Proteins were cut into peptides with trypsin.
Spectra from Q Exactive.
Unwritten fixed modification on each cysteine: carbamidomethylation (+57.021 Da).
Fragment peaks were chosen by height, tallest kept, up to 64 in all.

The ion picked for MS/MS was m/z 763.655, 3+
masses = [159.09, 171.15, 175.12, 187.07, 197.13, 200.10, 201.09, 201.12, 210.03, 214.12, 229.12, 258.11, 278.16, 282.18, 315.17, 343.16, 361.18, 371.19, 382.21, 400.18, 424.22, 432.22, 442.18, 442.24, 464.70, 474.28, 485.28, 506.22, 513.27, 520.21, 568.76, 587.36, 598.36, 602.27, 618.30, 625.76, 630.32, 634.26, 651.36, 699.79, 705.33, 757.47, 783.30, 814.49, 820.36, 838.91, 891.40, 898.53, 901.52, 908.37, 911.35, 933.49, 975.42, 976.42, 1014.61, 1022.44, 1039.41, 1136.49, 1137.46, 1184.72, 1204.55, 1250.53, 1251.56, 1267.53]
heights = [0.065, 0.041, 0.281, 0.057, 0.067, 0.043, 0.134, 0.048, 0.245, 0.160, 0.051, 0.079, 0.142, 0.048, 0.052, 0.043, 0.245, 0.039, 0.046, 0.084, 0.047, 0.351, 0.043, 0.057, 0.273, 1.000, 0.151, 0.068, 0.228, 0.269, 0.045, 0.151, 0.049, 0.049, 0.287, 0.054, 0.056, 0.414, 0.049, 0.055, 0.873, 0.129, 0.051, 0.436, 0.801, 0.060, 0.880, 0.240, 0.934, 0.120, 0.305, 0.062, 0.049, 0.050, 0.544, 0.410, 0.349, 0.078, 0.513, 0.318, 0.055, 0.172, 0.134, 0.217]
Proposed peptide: MGYM(+15.99)HFGAQLDMADSWAGER
Probability: 0.65
Alternative assignments: M(+15.99)GYMHFGAQLDMADSWAGER - 0.35
Neutral mass: 2287.943 Da
Assigned peaks under the best match: 159.09: immonium W | 175.12: y1 | 187.07: int AD | 200.10: int AQ | 201.12: int LD-CO | 229.12: int LD | 258.11: int AGE | 361.18: y3 | 432.22: y4 | 520.21: b9++ | 618.30: y5 | 625.76: b11-NH3++ | 634.26: b11++ | 699.79: b12++ | 705.33: y6 | 783.30: b6 | 820.36: y7 | 891.40: y8 | 911.35: b8 | 975.42: b9-CH4SO | 976.42: b9-CH4SO isotope | 1022.44: y9 | 1039.41: b9 | 1137.46: y10 | 1267.53: b11